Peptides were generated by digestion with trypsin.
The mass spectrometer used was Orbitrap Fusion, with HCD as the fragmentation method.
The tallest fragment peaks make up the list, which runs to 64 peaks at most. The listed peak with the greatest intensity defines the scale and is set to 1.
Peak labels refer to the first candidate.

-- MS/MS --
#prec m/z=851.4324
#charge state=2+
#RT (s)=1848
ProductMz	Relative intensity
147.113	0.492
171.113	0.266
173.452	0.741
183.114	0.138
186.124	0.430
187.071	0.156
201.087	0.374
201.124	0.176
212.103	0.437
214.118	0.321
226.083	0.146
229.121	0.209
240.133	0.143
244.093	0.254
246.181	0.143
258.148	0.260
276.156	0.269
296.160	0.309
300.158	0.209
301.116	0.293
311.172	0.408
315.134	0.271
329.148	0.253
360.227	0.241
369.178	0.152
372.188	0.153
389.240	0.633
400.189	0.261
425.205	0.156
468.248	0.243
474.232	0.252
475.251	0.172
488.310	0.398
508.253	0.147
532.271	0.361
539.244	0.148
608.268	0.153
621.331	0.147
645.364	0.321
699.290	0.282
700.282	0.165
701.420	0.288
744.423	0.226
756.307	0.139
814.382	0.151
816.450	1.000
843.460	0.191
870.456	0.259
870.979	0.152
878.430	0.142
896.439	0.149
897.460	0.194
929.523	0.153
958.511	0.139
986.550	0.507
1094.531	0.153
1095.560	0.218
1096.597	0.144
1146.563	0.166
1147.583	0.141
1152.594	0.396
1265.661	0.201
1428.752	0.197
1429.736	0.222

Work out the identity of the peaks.
| m/z | ion |
|---|---|
| 816.450 | y8 |
| 389.240 | y3 |
| 986.550 | y10 |
| 147.113 | y1 |
| 488.310 | y4 |
| 214.118 | int GGV |
| 296.160 | b3-NH3 |
| 701.420 | y7 |
| 276.156 | y2 |
| 258.148 | y2-H2O |
| 329.148 | int N(+0.98)GGV |
| 425.205 | b4-NH3 |
| 929.523 | y9 |
| 539.244 | b5-NH3 |
| 756.307 | b7-NH3 |

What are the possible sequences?
QIAENC(+57.02)GLN(+0.98)GGVVLEK
Probability correct: 99%
Other candidates: none